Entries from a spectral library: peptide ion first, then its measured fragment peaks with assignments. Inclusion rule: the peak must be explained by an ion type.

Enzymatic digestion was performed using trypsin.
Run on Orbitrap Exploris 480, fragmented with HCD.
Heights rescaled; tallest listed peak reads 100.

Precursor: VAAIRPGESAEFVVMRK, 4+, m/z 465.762
102.056,21 [immonium E]
120.082,100 [immonium F]
129.104,7 [y1-H2O]
143.119,33 [a2]
157.134,19 [AI-CO internal]
171.114,22 [b2]
185.130,18 [AI internal]
201.089,4 [AE internal]
219.152,5 [FV-CO internal]
247.146,3 [FV internal]
267.168,6 [y4++]
286.192,3 [y2-NH3]
316.701,7 [y5++]
341.232,4 [AIR internal]
356.205,4 [y9+++]
390.236,9 [y6++]
412.268,5 [AAIR internal]
417.238,3 [y3-NH3]
434.259,23 [y3]
445.752,4 [y7-H2O++]
454.756,5 [y7++]
490.273,3 [y8++]
511.345,4 [b5]
532.283,4 [b11-H2O++]
533.327,74 [y4]
533.796,11 [y9++]
563.980,18 [y15+++]
571.967,26 [b16+++]
587.661,16 [y16+++]
632.395,45 [y5]
779.467,34 [y6]
809.944,4 [y14++]
908.497,15 [y7]
1081.565,8 [b11]
Probability: 0.99